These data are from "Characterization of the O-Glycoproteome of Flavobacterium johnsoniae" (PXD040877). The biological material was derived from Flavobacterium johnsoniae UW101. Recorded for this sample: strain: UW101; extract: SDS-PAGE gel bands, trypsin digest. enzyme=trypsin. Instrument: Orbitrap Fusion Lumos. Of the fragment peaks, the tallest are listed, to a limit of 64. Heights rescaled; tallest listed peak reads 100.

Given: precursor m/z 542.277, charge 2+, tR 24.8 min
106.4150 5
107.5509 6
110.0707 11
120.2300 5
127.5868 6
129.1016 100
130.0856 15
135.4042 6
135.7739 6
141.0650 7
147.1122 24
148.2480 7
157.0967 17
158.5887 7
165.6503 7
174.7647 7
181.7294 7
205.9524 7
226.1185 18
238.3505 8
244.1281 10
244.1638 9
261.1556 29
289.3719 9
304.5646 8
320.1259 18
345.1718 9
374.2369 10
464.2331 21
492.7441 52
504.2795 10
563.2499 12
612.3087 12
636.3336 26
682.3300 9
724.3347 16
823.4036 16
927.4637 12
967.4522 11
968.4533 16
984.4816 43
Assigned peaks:
- 129.1016: a2
- 130.0856: y1-17
- 147.1122: y1
- 157.0967: b2
- 244.1281: y2-17
- 261.1556: y2
- 320.1259: b3
- 374.2369: y3
- 464.2331: y7^2
- 492.7441: y8^2
- 504.2795: y4-17
- 563.2499: b5
- 636.3336: y5
- 823.4036: b7
- 927.4637: y7
- 967.4522: y8-17
- 984.4816: y8
Ranked matches: {"VGM[+31.9898]KDFLNK": "90%"}
Formula: C47H78N12O15S | Calculated monoisotopic mass: 1082.5430 Da | Intensity explained: 67% | Bonds covered: 8 of 8 | Protein: Cell division ATP-binding protein FtsE (Fjoh_2245, A5FHQ2) | Protein positions: 151-159 | Measured neutral mass: 1082.539 Da | Residues the ladder does not order: none